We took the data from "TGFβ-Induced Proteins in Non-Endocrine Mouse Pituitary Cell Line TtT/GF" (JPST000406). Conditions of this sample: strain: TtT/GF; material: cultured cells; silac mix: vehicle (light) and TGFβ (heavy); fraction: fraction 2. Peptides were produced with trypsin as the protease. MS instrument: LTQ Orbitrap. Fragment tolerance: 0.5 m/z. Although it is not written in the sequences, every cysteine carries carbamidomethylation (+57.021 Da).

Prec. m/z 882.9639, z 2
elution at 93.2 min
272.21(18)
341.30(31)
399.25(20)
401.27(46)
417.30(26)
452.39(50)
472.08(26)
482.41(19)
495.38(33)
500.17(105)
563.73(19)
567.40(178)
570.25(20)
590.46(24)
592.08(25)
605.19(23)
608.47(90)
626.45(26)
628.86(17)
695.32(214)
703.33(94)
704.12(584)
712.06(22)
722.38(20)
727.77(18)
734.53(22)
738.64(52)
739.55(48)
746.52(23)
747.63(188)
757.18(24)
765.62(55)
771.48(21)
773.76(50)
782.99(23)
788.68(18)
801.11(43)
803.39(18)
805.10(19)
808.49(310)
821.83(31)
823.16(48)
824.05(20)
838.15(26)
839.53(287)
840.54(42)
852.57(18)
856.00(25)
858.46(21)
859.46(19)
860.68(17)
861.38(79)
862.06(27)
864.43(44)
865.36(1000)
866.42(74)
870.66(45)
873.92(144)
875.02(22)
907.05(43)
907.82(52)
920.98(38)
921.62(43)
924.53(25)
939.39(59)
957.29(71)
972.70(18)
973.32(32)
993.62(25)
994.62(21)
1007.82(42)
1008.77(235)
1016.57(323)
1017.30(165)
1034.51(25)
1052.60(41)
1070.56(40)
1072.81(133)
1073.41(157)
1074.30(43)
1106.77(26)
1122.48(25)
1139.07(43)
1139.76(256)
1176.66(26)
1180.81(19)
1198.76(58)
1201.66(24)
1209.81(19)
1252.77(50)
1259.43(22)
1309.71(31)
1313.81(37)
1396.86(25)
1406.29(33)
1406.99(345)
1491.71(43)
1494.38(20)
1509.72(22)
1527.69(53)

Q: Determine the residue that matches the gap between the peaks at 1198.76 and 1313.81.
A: Observed 115.05, residue mass 115.03, matched to aspartate (D).

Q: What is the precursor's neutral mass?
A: It is 1763.913 Da, since (m/z − 1.00728) × 2 gives that value.

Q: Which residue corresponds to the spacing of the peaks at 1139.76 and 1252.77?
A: The spacing comes out at 113.01. That corresponds to leucine or isoleucine (L/I), residue mass 113.08.

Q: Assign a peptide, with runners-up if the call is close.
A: EAASPGLMTVLQDTLGR[+6.0201]
Certainty: 99%

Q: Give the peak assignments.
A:
y(4)	452.39
y(5)	567.40
y(6)	695.32
y(7)	808.49
y(9)	1008.77
y(10)	1139.76
y(11)	1252.77
y(12)	1309.71
y(13)	1406.99
y(13)²⁺	704.12
y(14)²⁺	747.63
b(3)	272.21
b(7)	626.45
b(9)	858.46
b(11)	1070.56
b(12)	1198.76
b(13)	1313.81
b(4)-H2O	341.30
b(6)-H2O	495.38
b(7)-H2O	608.47
b(11)-H2O	1052.60
b(14)-H2O	1396.86
precursor-H2O²⁺	873.92

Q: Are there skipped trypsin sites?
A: None were missed.